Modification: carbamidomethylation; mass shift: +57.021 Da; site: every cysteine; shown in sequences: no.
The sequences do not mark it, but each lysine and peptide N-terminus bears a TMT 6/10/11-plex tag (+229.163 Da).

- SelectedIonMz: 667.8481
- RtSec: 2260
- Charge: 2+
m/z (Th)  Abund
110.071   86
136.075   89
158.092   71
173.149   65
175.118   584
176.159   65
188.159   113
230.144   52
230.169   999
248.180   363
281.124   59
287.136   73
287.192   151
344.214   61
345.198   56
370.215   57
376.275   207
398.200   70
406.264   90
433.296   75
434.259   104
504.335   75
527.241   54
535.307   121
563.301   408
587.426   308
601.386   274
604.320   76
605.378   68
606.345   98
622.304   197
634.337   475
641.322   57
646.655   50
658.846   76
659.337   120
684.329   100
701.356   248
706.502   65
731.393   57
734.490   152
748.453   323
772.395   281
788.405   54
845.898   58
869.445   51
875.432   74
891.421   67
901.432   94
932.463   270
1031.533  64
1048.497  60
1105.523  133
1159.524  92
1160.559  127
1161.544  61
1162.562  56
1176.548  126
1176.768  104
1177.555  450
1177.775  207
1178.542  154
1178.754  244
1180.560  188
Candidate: GFEAPGSGVER
How sure: 99%
Chemical formula: C55[13C]4H92N15[15N]O19 | Calculated mass: 1333.6829 Da | Precursor mass error: -1.0 ppm | Explained intensity: 50% | Backbone bonds with an ion: 10 of 10 | Observed mass: 1333.682 Da
Annotated peaks: whole tag = 230.169 | y1 = 175.118 | b4 = 634.337 | b3 = 563.301 | y8 = 772.395 | b8 = 932.463 | y7 = 701.356 | b1 = 287.192 | b10 = 1160.559 | a3 = 535.307 | precursor-NH3 2+ = 659.337 | b2 = 434.259 | y7-NH3 = 684.329 | a4 = 606.345 | y9 = 901.432 | a2 = 406.264 | precursor-H2O 2+ = 658.846 | b7 = 875.432 | y2-NH3 = 287.136 | y1-NH3 = 158.092 | int. PGSGV = 398.200 | b9 = 1031.533 | y10 = 1048.497 | b5 = 731.393 | b6 = 788.405 | int. PGSGVE = 527.241

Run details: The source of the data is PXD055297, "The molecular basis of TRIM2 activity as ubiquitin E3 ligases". The study's record names Homo sapiens and Mus musculus. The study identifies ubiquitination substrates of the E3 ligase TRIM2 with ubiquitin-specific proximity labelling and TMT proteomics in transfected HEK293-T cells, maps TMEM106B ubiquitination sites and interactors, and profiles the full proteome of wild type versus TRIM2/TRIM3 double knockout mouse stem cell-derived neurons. The peptides come from proteins digested with trypsin. Note that fragmentation was by HCD.